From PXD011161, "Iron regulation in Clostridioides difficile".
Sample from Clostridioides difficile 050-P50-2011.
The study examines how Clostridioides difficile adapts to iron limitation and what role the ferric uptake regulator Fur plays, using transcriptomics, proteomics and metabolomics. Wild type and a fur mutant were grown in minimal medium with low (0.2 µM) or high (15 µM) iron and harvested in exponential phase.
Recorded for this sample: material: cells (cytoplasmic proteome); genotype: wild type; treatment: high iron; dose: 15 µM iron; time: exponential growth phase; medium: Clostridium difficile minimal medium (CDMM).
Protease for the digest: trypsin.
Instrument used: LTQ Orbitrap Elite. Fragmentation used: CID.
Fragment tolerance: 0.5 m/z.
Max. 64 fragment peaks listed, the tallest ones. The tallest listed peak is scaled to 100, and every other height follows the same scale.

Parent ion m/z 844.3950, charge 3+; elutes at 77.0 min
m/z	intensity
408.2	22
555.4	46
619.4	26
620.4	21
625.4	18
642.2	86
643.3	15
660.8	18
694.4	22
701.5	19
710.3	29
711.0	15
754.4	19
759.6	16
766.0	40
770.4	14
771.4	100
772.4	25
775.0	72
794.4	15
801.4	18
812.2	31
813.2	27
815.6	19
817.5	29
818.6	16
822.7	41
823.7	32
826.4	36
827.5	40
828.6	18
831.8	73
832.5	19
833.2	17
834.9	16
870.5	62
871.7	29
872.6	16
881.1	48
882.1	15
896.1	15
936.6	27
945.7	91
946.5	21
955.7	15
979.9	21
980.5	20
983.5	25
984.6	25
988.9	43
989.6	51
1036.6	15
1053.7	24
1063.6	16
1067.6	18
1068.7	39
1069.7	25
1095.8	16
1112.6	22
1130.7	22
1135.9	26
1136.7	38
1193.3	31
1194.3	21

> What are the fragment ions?
771.4 y6, 945.7 b17 2+, 642.2 y5, 831.8 b15 2+, 775.0 b14 2+, 870.5 y7, 881.1 b16 2+, 555.4 y4, 988.9 b18 2+, 766.0 b14-H2O 2+, 1193.3 b21 2+, 710.3 b13 2+, 936.6 b17-H2O 2+, 983.5 y8, 772.4 y6 M+1, 1053.7 b19-H2O 2+, 1112.6 y9, 408.2 y3, 701.5 b13-H2O 2+, 660.8 b12 2+, 625.4 b11 2+ or y5-NH3, 643.3 y5 M+1

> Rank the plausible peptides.
YGNNDDRVDSIAVELVESFM[+15.9949]NK - 99%